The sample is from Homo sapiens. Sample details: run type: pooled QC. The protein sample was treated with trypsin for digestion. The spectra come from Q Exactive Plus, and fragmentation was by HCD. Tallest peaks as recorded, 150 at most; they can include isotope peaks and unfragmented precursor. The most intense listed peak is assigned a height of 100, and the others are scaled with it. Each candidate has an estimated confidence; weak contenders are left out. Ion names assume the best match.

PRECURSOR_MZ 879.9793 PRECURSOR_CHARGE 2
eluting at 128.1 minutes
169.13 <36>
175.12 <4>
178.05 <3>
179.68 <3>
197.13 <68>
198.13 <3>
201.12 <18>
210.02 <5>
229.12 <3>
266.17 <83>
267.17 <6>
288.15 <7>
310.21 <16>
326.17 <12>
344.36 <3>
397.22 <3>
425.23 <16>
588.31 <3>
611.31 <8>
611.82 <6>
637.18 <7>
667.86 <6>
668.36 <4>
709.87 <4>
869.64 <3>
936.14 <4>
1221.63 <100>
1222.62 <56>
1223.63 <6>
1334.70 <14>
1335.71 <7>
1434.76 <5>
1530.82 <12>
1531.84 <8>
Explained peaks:
| m/z | ion |
|---|---|
| 175.12 | y1 |
| 1221.63 | y11 |
| 611.31 | y11++ |
| 1334.70 | y12 |
| 667.86 | y12++ |
| 1530.82 | y14 |
| 229.12 | b2 |
| 326.17 | b3 |
| 425.23 | b4 |
| 201.12 | a2 |
| 169.13 | internal PV-CO |
| 197.13 | internal PV |
| 310.21 | internal IPV |
| 198.13 | internal PV 13C |
| 611.82 | y11++ 13C |
| 668.36 | y12++ 13C |
| 1222.62 | y11 13C |
| 1223.63 | y11 13C2 |
| 1335.71 | y12 13C |
| 1531.84 | y14 13C |
Assignment: DIPVLPKWVGDLPN(-nh3)GR
P(correct): 35%
Observed mass: 1757.944 Da